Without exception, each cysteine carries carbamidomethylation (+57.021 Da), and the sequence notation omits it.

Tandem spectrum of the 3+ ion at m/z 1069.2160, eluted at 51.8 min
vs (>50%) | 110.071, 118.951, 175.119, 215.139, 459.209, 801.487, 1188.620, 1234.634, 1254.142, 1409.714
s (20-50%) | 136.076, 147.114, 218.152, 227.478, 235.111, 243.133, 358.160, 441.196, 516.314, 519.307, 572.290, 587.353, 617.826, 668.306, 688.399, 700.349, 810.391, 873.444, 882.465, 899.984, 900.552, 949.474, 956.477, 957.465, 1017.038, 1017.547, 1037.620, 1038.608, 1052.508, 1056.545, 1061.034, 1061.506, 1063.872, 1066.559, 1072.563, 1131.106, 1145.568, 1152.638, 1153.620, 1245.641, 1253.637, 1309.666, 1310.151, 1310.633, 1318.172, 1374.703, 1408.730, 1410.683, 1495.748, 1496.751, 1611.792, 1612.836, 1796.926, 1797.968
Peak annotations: {"y1": 147.114, "y2": 218.152, "y5": 516.314, "y6": 587.353, "y7": 688.399, "y8": 801.487, "y9": 900.552, "y10": 1037.620, "y10²⁺": 519.307, "y17": 1796.926, "y19²⁺": 1017.038, "y23²⁺": 1253.637, "b2": 243.133, "b3": 358.160, "b4": 459.209, "b5": 572.290, "b6": 700.349, "b23²⁺": 1310.151, "y20-NH3²⁺": 1072.563, "b4-H2O": 441.196, "a2": 215.139, "imm H": 110.071, "y19²⁺+i": 1017.547, "y23²⁺+i": 1254.142}
Shortlist:
1. IEDTLQMDVQHVSSQESLQHVLTAGLQAK (prob. 99%)
Chemical formula: C136H225N39O48S | Calculated monoisotopic mass: 3204.6085 Da | Error: +5.5 ppm | Protein match: Nesprin-2 (SYNE2, F1MF78) | Organism: Bos taurus | Measured neutral mass: 3204.626 Da | Order taken from the database: I1-E2, M7-Q10, H11-V12, S13-Q19, G25-Q27

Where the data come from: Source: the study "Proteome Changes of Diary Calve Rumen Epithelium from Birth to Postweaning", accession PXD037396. Organism(s): Bos taurus. The study follows how the rumen epithelium of dairy calves changes in protein make-up from birth to after weaning. Male Holstein calves were sampled at day 0, 30, 60 and 90 of age, five per age. Their rumen epithelium was profiled by label-free shotgun proteomics. Conditions of this sample: strain: Holstein; material: rumen epithelium. Cleaved with trypsin. The instrument was Q Exactive HF, and the fragmentation method was HCD.